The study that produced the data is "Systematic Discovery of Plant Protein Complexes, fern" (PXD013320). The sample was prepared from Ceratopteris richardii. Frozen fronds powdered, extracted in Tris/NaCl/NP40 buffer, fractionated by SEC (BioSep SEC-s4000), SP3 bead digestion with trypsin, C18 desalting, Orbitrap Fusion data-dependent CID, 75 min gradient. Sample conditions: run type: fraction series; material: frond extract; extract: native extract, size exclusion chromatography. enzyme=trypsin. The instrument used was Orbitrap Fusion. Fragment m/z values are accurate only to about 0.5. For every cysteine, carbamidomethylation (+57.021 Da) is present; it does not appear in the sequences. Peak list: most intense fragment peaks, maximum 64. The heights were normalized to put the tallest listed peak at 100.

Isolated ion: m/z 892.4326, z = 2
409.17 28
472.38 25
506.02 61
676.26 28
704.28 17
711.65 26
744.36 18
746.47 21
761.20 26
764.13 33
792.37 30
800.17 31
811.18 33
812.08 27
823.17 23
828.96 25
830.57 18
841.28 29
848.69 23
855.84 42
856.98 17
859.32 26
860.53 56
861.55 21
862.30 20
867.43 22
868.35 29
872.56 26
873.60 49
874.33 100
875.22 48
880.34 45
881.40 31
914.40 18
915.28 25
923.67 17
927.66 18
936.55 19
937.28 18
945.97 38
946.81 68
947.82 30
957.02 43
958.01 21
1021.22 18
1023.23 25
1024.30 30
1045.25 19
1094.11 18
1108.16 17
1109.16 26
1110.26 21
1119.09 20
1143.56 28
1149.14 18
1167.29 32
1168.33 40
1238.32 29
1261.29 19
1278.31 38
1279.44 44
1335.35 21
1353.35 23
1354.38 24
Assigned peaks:
* 506.02 = y6
* 676.26 = y8
* 761.20 = b8
* 800.17 = y17 2+
* 823.17 = y9
* 1023.23 = y11
* 1108.16 = b11
* 1167.29 = y13
* 1238.32 = y14
* 1278.31 = b13
* 1335.35 = b14
* 1353.35 = y15
* 1354.38 = y15 isotope
Candidate sequences: {"AIM[Oxidation]VDAGSSLM[Oxidation]GIGTGSGK": "confident, 99%"}
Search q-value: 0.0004 | Protein: Uncharacterized protein (KP509_04G069200, A0A8T2UWI5) | Residues: 335-353 | Taxon: Ceratopteris richardii | Observed mass: 1782.851 Da | Stretches of unproven order: A1-I2, M3-V4, G7-S8, S9-L10, G12-I13, T15-K19